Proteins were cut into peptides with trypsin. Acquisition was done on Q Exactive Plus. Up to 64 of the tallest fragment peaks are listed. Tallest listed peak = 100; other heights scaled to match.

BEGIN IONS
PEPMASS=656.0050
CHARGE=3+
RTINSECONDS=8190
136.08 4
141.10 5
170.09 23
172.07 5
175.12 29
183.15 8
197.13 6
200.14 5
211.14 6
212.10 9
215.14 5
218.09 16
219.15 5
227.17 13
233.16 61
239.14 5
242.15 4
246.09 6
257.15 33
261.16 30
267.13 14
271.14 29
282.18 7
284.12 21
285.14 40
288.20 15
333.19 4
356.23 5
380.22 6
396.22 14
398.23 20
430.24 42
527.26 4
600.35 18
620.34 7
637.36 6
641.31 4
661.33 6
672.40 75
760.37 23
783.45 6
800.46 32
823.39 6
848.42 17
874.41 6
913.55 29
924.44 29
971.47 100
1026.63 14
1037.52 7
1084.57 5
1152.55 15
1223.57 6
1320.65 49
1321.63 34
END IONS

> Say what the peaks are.
  175.12 y1 +R
  333.19 y3 +SA
  430.24 y4 +P
  600.35 y6 +GL
  760.37 y7 +C[Carbamidomethyl]
  874.41 y8 +N
  971.47 y9 +P
  1084.57 y10 +I
  246.09 b2 +NM
  527.26 b5 +PLA
  641.31 b6 +N
  218.09 a2
  282.18 PLA internal
  396.22 PLAN internal
  637.36 PLANLQ internal

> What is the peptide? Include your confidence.
#1 NMPLANLQIPNC[Carbamidomethyl]GLPSAR (99%)

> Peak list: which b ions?
b2, b5 and b6.

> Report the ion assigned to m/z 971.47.
Ion y9 is the peak at m/z 971.47: the last 9 residues (PNCGLPSAR), charge 1+.